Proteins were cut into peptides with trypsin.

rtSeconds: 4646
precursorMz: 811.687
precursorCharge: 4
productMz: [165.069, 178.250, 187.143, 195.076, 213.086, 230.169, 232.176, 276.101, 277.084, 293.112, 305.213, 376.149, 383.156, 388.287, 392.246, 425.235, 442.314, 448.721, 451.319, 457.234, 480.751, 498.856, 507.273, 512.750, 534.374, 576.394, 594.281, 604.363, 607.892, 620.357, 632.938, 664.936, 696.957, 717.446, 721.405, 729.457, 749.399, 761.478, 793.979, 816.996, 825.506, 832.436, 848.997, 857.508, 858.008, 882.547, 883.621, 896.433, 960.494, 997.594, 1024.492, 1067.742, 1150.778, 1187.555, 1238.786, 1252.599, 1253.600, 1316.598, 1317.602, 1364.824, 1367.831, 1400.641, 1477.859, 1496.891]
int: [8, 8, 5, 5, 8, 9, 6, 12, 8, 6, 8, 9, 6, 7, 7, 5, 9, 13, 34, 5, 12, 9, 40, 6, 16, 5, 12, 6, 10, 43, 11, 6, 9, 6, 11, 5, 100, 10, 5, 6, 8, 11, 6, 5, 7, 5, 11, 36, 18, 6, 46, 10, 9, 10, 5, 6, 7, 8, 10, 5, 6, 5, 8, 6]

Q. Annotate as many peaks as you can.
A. 451.319 [y1]; 883.621 [y2]; 442.314 [y2^2]; 498.856 [y3^2]; 1067.742 [y4]; 534.374 [y4^2]; 607.892 [y5^2]; 857.508 [y9^2]; 392.246 [b1]; 507.273 [b2]; 620.357 [b3]; 749.399 [b4]; 896.433 [b5]; 1024.492 [b6]; 1187.555 [b7]; 1316.598 [b8]; 1150.778 [y5-64]; 825.506 [y9-64^2]; 848.997 [y9-17^2]; 832.436 [b5-64]; 960.494 [b6-64]; 1252.599 [b8-64]; 721.405 [a4]; 276.101 [int. M(+15.99)Q]; 277.084 [int. EM(+15.99)]; 293.112 [int. YE]; 305.213 [cleaved tag]; 858.008 [y9^2 M+1]; 1253.600 [b8-64 M+1]; 1317.602 [b8 M+1]

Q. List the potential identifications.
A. (+304.21)-SDLEM(+15.99)QYETLQEELM(+15.99)ALK(+304.21)K(+304.21) [99%]

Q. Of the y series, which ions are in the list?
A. y1, y2, y3, y4, y5 and y9.

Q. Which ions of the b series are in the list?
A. b1, b2, b3, b4, b5, b6, b7 and b8.

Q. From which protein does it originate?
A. Keratin, type I cytoskeletal 9 (KRT9, P35527), residues 272 to 290.

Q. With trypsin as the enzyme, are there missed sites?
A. 1: after K18.